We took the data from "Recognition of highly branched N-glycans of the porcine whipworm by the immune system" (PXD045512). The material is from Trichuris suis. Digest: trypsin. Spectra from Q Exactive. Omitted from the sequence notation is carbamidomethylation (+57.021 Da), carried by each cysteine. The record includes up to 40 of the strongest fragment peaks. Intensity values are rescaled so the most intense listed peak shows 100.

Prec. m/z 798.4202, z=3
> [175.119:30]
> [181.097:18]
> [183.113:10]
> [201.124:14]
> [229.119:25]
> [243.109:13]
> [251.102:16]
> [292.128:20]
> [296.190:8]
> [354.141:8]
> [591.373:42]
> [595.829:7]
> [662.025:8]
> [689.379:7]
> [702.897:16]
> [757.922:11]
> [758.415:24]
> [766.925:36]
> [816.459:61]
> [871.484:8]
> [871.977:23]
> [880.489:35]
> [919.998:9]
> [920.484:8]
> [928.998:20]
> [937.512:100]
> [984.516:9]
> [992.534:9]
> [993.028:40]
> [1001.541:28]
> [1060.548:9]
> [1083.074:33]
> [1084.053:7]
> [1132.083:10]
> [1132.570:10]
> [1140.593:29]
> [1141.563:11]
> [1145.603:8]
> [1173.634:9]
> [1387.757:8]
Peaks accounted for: 175.119 y1 +R, 591.373 y4 +FIR, 296.190 y4^2, 595.829 y9^2, 702.897 y11^2 +TL, 766.925 y12^2 +Q, 816.459 y13^2 +V, 880.489 y14^2 +Q, 937.512 y15^2 +N, 1001.541 y16^2 +Q, 1083.074 y17^2 +Y, 1140.593 y18^2 +D, 229.119 b2 +ID, 689.379 y5-NH3, 1060.548 y8-NH3, 1173.634 y9-NH3, 1387.757 y11-NH3, 757.922 y12-H2O^2, 758.415 y12-NH3^2, 871.484 y14-H2O^2, 871.977 y14-NH3^2, 928.998 y15-NH3^2, 992.534 y16-H2O^2, 993.028 y16-NH3^2, 1132.083 y18-NH3^2, 201.124 a2, 243.109 internal QN, 292.128 internal YQ
Best candidate: IDYQNQVQTLLEEIDFIRR
Est. probability: 0.99
Mods: none
Calculated monoisotopic mass: 2392.2387 Da
Share of listed intensity explained: 85%
Cleavages seen: 11 of 18
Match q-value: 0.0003
Organism: Trichuris suis
Measured neutral mass: 2392.239 Da
Residues the ladder does not order: T9-L10, L11-D15, F16-R18